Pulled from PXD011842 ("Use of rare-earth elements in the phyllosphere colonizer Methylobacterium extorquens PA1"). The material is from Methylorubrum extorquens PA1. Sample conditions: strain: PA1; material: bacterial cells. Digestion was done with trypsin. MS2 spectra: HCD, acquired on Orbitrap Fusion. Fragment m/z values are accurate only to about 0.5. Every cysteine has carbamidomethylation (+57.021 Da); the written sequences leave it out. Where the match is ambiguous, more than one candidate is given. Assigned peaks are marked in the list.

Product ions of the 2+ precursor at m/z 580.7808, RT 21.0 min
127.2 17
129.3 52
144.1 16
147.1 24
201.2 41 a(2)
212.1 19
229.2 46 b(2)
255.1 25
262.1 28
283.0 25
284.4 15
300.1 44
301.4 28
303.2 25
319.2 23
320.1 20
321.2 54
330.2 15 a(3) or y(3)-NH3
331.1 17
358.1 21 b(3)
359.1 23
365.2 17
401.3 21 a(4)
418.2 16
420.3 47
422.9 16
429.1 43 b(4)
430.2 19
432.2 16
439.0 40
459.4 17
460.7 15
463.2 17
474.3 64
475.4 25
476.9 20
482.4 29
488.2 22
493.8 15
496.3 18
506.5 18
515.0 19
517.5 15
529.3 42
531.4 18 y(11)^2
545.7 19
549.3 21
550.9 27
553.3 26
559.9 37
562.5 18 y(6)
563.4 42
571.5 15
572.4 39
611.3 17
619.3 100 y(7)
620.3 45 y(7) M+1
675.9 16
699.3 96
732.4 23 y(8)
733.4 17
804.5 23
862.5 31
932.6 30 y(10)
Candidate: VEEAIGSAGGDR [very strong, 99%]
Theoretical neutral mass: 1159.5469 Da
Matched intensity: 23%
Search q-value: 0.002
Observed mass: 1159.547 Da
Order not fixed by the main ion series: S7-R12